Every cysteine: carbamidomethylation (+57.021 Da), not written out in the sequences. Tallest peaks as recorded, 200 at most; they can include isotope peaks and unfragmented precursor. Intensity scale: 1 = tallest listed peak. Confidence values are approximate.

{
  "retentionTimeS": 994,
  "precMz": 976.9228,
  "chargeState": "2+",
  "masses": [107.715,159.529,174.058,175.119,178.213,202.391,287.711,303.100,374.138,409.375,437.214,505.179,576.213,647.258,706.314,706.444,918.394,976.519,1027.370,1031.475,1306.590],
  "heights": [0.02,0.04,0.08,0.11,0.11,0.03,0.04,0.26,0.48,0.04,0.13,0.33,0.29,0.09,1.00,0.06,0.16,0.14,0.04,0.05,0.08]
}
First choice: [+42.0106]-MEAMAASTSLPDPGDFDR
Confidence in the match: secure, 99%
Error: +1.0 ppm; Backbone bonds with an ion: 11 of 17; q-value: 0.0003
Annotation:
- y1, 175.119
- y3, 437.214
- y6, 706.314
- y8, 918.394
- y9, 1031.475
- y12, 1306.590
- b1, 174.058
- b2, 303.100
- b3, 374.138
- b4, 505.179
- b5, 576.213
- b6, 647.258

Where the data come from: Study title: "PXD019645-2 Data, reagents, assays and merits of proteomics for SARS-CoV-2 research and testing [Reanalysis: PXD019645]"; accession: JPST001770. Proteins were digested with trypsin. These spectra were measured on Orbitrap Fusion Lumos.